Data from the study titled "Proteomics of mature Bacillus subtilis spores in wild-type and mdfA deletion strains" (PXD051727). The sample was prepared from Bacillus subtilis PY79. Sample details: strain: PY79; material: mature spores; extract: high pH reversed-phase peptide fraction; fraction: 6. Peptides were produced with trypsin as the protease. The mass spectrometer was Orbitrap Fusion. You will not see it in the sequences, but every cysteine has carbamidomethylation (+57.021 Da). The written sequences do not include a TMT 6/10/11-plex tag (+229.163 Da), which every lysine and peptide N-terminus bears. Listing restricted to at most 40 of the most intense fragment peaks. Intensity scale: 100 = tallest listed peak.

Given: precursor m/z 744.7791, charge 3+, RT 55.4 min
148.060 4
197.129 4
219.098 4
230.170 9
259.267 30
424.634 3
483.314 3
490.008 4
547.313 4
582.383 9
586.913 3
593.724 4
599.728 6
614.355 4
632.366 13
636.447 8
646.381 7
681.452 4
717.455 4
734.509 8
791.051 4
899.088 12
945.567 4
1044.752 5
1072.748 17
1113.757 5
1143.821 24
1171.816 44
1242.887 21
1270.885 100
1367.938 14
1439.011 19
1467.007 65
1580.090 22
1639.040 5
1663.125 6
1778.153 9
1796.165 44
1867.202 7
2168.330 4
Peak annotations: y1 at 148.06, int. VP at 197.13, y2 at 219.10, tag ion at 230.17, a3 at 1044.75, b3 at 1072.75, a4 at 1143.82, b4 at 1171.82, a5 at 1242.89, b5 at 1270.89, b6 at 1367.94, a7 at 1439.01, b7 at 1467.01, b8 at 1580.09, b9-18 at 1663.13, b10-18 at 1778.15, b10 at 1796.17, b11 at 1867.20
Best candidate: KKQVVPVLTDAM[+15.9949]AE, near certain
Mods: oxidation on M12
Calculated mass: 2231.3168 Da
Cleavages seen: 10 of 13
Protein match: Manganese-dependent inorganic pyrophosphatase (ppaC, P37487)
Measured neutral mass: 2231.315 Da
Stretches of unproven order: K1-Q3, T9-D10